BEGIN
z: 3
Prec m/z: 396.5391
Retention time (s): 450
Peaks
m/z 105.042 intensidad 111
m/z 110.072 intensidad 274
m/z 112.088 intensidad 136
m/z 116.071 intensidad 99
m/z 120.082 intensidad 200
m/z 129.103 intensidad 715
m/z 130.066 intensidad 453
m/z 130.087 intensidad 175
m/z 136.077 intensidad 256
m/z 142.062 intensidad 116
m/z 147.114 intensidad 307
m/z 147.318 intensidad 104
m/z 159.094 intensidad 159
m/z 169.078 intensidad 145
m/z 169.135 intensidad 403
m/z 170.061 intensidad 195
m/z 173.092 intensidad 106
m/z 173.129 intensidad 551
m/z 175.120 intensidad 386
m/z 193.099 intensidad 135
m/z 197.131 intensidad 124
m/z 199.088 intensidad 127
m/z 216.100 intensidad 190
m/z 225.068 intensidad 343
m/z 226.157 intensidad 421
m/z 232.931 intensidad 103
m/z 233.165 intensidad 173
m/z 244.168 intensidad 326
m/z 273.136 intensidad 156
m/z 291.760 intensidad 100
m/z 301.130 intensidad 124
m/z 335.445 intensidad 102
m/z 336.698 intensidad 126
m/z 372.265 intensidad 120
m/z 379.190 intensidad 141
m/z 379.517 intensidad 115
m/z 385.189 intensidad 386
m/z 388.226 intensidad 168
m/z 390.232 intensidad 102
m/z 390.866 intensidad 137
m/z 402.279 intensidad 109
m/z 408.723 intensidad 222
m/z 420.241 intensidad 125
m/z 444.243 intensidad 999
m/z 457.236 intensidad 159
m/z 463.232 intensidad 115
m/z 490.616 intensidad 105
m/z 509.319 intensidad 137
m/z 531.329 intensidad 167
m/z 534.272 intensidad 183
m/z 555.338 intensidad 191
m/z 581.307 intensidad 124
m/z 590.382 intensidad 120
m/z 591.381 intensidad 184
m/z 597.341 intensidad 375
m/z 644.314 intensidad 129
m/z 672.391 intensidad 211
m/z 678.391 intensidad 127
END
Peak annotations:
y1	147.11
y2	244.17
y3	372.27
y4	509.32
y5	672.39
y5^2	336.70
y7^2	444.24
b2	301.13
y1-H2O	129.10
y1-NH3	130.09
y2-H2O	226.16
a2	273.14
precursor-NH3^3	390.87
imm. H	110.07
imm. Y	136.08
imm. W	159.09
Sequence: NWSQYHKPK (prob. 0.99)
Modified residues: none
Chemical formula: C55H78N16O14
Calculated mass: 1186.5883 Da
Precursor error: +6.0 ppm
Bond coverage: 6 of 8
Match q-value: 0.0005
Organism: Acididesulfobacillus acetoxydans
Neutral mass: 1186.595 Da

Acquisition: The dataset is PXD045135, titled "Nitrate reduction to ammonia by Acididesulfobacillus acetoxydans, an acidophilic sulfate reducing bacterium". Origin (species): Acididesulfobacillus acetoxydans. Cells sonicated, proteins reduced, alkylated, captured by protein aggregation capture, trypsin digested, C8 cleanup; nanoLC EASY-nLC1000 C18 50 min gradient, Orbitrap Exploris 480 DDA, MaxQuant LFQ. Sample details: strain: DSM 29876; material: cells; medium: anoxic basal medium with glycerol and yeast extract; time: mid-exponential phase; treatment: sulfate as electron acceptor (20 mM sulfate). The peptides result from digestion with trypsin. Acquisition details: instrument Orbitrap Exploris 480, fragmentation HCD.